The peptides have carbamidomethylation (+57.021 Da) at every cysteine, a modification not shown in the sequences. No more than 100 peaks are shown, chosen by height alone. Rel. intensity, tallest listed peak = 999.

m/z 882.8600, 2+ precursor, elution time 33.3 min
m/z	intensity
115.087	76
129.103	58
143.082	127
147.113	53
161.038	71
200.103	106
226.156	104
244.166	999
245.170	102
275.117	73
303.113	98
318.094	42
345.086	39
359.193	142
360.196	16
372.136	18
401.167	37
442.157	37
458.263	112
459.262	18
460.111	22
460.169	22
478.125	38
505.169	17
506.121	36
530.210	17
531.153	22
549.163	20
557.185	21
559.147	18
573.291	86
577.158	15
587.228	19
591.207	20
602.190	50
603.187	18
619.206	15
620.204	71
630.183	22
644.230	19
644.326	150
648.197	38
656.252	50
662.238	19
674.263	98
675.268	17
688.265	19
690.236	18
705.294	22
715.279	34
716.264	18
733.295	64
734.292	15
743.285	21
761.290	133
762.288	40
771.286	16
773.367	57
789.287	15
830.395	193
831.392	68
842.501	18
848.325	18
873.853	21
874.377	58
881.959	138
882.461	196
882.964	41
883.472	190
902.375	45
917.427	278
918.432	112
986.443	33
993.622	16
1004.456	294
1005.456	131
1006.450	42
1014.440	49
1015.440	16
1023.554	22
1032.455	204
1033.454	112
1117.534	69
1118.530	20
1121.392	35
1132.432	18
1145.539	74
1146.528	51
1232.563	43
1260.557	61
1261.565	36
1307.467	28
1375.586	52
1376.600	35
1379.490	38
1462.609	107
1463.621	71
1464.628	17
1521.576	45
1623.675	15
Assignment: [Acetyl]-AGCSDDLSSGEADVDPK
Confidence: confident
Mods: acetylation on the N-terminus; Chemical formula: C69H109N19O33S; Backbone bonds with an ion: 12 of 16; Protein's organism: Homo sapiens; Neutral mass: 1763.705 Da
Labelled peaks: 129.10 -> y1-H2O, 143.08 -> a2, 147.11 -> y1, 226.16 -> y2-H2O, 244.17 -> y2, 245.17 -> y2 isotope, 303.11 -> a3, 318.09 -> SDD internal, 359.19 -> y3, 360.20 -> y3 isotope, 401.17 -> ADVD internal, 458.26 -> y4, 459.26 -> y4 isotope, 478.13 -> CSDD internal, 573.29 -> y5, 620.20 -> a6, 630.18 -> b6-H2O, 644.33 -> y6, 648.20 -> b6, 761.29 -> b7, 762.29 -> b7 isotope, 773.37 -> y7, 830.40 -> y8, 831.39 -> y8 isotope, 848.33 -> b8, 873.85 -> parent-H2O^2, 917.43 -> y9, 918.43 -> y9 isotope, 986.44 -> y10-H2O, 1004.46 -> y10, 1005.46 -> y10 isotope, 1006.45 -> y10 2nd isotope, 1117.53 -> y11, 1118.53 -> y11 isotope, 1121.39 -> b11, 1232.56 -> y12, 1307.47 -> b13, 1521.58 -> b15

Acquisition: Source species: Homo sapiens. MS/MS fragmentation: HCD.